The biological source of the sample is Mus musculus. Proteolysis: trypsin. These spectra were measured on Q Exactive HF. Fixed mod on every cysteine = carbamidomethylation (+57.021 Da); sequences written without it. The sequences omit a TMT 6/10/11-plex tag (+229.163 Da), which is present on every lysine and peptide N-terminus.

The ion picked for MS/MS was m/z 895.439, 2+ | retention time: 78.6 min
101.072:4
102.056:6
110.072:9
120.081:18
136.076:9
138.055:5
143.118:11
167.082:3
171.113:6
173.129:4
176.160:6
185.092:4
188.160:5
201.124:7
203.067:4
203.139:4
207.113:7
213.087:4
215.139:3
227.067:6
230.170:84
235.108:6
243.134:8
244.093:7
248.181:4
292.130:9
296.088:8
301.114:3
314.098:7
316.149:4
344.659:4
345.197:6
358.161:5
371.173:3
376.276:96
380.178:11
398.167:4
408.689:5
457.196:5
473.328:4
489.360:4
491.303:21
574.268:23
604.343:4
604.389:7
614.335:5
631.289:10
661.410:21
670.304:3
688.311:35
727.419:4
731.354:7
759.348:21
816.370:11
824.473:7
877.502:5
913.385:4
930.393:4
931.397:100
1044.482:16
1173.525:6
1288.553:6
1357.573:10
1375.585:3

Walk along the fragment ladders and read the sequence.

Precursor m/z 895.439, charge 2+, neutral mass 1788.863 Da.

b series read N-terminus first; origin at a proton (1.007):
b1 345.197: +344.190 = D with the terminal +229.16
b3 574.268: +229.071 = a gap, perhaps D + N
b4 631.289: +57.021 = G
b5 688.311: +57.022 = G
b6 759.348: +71.037 = A
b7 816.370: +57.022 = G
b8 931.397: +115.027 = D
b9 1044.482: +113.085 = L/I
b10 1173.525: +129.043 = E
b11 1288.553: +115.028 = D
b12 1375.585: +87.032 = S
Remainder from the last b ion to MH+ minus water: 396.28 = an open gap

So far the sequence reads D(229.071 Da)GGAGDLEDS(396.28 Da), with masses in place of the unread parts. Leu and Ile weigh the same, so both are written L.

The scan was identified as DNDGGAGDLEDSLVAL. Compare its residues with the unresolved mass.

229.071: ND, 229.070 by calculation
396.28: LVAL, 396.274 by calculation
Peptide mass: 1788.858 Da (calculated).

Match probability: 0.99
Interpreted peaks: 102.056 imm E, 203.139 y2, 230.170 tag ion, 244.093 int. AGD, 301.114 int. DGGA, 316.149 int. DSL, 345.197 b1, 358.161 int. DLE, 574.268 b3, 631.289 b4, 670.304 b5-H2O, 688.311 b5, 731.354 a6, 759.348 b6, 816.370 b7, 913.385 b8-H2O, 931.397 b8, 1044.482 b9, 1173.525 b10, 1288.553 b11, 1357.573 b12-H2O, 1375.585 b12